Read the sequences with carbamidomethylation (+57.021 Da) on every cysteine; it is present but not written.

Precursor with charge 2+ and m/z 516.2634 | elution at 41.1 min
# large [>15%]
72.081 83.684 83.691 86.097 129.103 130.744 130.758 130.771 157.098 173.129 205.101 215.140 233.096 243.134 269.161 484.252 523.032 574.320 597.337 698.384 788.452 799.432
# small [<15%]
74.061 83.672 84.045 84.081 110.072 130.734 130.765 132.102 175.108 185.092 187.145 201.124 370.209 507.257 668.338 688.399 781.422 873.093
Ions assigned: {"74.061": "a1", "86.097": "imm L/I", "110.072": "imm H", "132.102": "y1", "187.145": "internal-TI-CO", "205.101": "a2", "215.140": "internal-TI", "233.096": "b2", "269.161": "y2", "370.209": "y3", "484.252": "y4", "507.257": "p-H2O 2+", "597.337": "y5", "698.384": "y6", "781.422": "y7-H2O", "799.432": "y7"}
Putative IDs:
1. TMTTINTHL | 99%
Modified residues: none
Molecular formula: C43H74N12O15S
Calculated mass: 1030.5117 Da
Mass error: +0.5 ppm
Neutral mass: 1030.512 Da
Order not shown by the fragments: T1-M2

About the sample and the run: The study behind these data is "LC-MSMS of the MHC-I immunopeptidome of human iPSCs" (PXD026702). Species sampled: Homo sapiens. Sample conditions: strain: hiPSC22; material: cells; treatment: interferon gamma; dose: 40 ng/mL; time: 72 hours; extract: MHC class I immunoprecipitation (W6/32). No digest: the peptides were measured without adding a protease. Instrument for these spectra: Q Exactive HF.